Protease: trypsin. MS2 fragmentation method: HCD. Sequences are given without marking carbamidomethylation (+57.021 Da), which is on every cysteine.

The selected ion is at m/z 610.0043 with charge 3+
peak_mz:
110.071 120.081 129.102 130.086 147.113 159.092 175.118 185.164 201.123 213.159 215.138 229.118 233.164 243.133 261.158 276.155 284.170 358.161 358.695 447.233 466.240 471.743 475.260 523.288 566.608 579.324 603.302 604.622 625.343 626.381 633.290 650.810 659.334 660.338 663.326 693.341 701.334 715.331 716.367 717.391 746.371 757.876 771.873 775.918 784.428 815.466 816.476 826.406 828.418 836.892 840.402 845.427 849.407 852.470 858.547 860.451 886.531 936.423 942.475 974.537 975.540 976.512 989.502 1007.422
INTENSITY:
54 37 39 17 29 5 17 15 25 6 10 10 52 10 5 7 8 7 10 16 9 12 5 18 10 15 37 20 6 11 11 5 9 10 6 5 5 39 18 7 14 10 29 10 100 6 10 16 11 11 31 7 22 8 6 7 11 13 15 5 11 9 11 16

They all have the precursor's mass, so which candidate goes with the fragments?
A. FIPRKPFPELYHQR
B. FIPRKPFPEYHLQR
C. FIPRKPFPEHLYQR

Answer: C, FIPRKPFPEHLYQR.

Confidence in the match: very high, 99%
Peak labels:
mz,ion
110.07,imm(H)
120.08,imm(F)
175.12,y1
233.16,a2
261.16,b2
358.70,y5^2
466.24,y3
471.74,y7^2
523.29,y12^3
579.32,y4
625.34,b10^2
626.38,internal-PRKPF
775.92,y12-NH3^2
784.43,y12^2
845.43,y6
886.53,b7
942.48,y7